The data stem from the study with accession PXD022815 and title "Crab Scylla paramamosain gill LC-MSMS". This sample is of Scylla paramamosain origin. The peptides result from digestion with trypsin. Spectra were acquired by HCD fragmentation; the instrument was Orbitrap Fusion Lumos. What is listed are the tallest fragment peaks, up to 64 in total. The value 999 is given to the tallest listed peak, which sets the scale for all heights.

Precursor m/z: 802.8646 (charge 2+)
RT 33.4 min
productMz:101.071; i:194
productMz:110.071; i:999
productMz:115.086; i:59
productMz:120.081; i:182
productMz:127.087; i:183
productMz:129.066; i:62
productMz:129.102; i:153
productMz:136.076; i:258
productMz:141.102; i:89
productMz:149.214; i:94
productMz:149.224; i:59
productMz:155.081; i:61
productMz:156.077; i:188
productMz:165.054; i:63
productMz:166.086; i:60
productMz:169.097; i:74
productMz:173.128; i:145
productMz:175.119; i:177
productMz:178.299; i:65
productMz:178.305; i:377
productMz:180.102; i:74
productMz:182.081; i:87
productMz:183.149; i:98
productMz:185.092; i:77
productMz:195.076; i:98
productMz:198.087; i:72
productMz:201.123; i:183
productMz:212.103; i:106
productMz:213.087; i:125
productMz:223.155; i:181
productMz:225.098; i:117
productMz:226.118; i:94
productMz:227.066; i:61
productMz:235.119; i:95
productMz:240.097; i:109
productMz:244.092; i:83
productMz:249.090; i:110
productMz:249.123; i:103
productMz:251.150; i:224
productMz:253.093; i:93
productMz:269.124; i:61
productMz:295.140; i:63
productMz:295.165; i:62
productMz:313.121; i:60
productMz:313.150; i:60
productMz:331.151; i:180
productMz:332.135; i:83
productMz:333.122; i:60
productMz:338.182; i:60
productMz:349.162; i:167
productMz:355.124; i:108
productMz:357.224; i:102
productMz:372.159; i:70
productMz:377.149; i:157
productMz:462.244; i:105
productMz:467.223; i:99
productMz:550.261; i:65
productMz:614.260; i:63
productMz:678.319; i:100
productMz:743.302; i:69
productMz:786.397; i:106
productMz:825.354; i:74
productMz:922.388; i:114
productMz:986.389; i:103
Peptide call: NPHISEM[Oxidation]EQDILY [0.99]
Modifications: oxidation on M7 | Elemental formula: C69H105N17O25S | Calculated monoisotopic mass: 1603.7188 Da | Share of listed intensity explained: 34% | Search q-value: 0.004 | Peptide ends: one end was not made by the enzyme | Residues the ladder does not order: N1-P2, S5-E6, E8-I11
Peaks accounted for:
y1	182.081
y2	295.165
b2	212.103
b3	349.162
b4	462.244
b6	678.319
b7	825.354
b2-NH3	195.076
b3-H2O	331.151
b3-NH3	332.135
internal-HIS	338.182
internal-HISE	467.223
imm(Q)	101.071
imm(H)	110.071
imm(Y)	136.076